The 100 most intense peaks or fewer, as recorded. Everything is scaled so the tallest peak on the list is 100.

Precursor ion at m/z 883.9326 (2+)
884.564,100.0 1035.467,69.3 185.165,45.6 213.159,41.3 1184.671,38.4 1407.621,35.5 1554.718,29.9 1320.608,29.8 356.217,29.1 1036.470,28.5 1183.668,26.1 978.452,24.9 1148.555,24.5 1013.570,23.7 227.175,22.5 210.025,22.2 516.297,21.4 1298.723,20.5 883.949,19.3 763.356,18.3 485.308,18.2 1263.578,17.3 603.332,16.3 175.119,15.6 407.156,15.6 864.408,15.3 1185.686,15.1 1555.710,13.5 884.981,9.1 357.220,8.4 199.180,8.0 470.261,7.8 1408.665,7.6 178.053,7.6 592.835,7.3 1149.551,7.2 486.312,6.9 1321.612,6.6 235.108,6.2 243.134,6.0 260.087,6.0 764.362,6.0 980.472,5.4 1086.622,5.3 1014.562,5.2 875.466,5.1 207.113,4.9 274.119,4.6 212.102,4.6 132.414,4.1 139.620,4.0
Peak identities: 1035.467: y9, 185.165: a2, 213.159: b2, 1407.621: y13, 1554.718: y14, 1320.608: y12, 1036.470: y9 13C, 978.452: y8, 1148.555: y10, 516.297: y4, 763.356: y6, 1263.578: y11, 603.332: y5, 175.119: y1, 407.156: int FSGD, 864.408: y7, 1555.710: y14 13C, 1149.551: y10 13C, 1321.612: y12 13C, 235.108: int FS, 260.087: int SGD, 764.362: y6 13C, 207.113: int FS-CO
Candidate sequences: {"LVFSGDLGNTC[+57.0215]SPLMR": 0.99}
Modified residues: carbamidomethylation on C11
Matched intensity: 53%
Backbone bonds with an ion: 12 of 15
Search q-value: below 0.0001
From protein: MBL fold metallo-hydrolase (PA3614, Q9HY12)
Position in protein: 184-199
Measured neutral mass: 1765.851 Da
Order taken from the database: L1-V2, P13-M15

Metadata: Sample origin: Pseudomonas aeruginosa PAO1. Recorded for this sample: strain: PAO1; material: cell lysate; medium: iron-starvation medium. The proteins underwent trypsin digestion. The spectra were recorded on Q Exactive.